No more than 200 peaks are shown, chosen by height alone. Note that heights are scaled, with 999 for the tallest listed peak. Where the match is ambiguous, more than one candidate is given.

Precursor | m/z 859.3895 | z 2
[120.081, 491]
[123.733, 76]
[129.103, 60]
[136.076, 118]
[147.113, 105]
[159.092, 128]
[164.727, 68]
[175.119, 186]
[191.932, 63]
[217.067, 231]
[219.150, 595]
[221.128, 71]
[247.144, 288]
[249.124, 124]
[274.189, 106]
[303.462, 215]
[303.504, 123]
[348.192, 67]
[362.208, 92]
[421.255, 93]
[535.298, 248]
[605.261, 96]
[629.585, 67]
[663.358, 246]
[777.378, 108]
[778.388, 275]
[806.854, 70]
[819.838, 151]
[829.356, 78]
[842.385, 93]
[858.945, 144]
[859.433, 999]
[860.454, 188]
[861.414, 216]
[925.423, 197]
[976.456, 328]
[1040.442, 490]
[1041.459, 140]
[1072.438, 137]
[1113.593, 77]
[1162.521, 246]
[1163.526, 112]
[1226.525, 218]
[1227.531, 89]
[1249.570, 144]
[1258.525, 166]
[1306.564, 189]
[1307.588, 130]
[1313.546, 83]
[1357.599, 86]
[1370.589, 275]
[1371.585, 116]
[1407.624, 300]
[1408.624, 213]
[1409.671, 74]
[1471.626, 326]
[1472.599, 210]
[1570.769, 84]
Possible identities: {"FVTGSWDM(+15.99)DQNFVR": "99%"}
PTMs: oxidation on M8
Calculated monoisotopic mass: 1716.7566 Da
Error: +4.6 ppm
Explained intensity: 51%
Backbone bonds with an ion: 12 of 13
What each peak is:
  120.081 immonium F
  159.092 immonium W
  175.119 y1
  219.150 a2
  247.144 b2
  274.189 y2
  348.192 b3
  421.255 y3
  535.298 y4
  605.261 y9-17^2+
  663.358 y5
  778.388 y6
  925.423 y7
  1040.442 y8
  1162.521 y9-64
  1163.526 y9-64 iso1
  1226.525 y9
  1227.531 y9 iso1
  1313.546 y10
  1370.589 y11
  1371.585 y11 iso1
  1407.624 y12-64
  1408.624 y12-64 iso1
  1471.626 y12

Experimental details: The material is from Drosophila melanogaster. The protease here was trypsin. Fragmentation: HCD; instrument: Q Exactive HF.